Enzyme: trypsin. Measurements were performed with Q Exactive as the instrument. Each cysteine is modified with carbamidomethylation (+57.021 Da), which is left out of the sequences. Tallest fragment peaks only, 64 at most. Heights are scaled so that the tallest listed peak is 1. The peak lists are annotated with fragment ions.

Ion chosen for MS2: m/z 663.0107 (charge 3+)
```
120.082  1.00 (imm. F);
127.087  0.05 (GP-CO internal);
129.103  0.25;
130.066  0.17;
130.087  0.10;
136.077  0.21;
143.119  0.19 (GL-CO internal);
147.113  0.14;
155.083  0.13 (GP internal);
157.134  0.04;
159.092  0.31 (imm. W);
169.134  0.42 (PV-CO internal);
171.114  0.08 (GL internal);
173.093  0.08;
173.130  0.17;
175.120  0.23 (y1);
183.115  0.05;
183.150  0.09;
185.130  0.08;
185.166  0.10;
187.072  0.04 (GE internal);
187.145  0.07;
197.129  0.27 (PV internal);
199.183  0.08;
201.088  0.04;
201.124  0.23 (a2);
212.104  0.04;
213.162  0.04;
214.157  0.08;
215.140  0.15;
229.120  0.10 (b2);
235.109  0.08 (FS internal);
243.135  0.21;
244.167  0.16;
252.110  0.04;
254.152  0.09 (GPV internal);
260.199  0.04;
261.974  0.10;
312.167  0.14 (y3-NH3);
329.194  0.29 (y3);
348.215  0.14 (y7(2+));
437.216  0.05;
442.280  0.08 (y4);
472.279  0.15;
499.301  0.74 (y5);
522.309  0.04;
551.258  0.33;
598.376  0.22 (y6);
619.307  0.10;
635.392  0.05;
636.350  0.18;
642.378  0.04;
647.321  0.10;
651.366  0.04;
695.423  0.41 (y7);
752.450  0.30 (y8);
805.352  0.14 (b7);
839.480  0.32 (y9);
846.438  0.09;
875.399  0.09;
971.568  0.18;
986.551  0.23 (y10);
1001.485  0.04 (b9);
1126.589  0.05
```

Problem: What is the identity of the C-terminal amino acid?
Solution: Residue: arginine (R).

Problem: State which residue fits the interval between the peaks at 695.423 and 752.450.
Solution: The distance between the peaks is 57.027, which fits the residue mass of glycine (G), 57.021.

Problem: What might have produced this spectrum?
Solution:
1) LDFGWGEPVFSGPVGLPGR: 0.99

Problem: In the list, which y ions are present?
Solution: y1, y3, y4, y5, y6, y7, y8, y9 and y10.

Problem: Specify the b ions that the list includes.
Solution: b2, b7 and b9.

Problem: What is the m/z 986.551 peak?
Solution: For m/z 986.551, the assignment is y10: the last 10 residues (FSGPVGLPGR), charge 1+.

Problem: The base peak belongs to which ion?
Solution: At m/z 120.082 the ion is imm. F, which denotes the immonium ion of phenylalanine.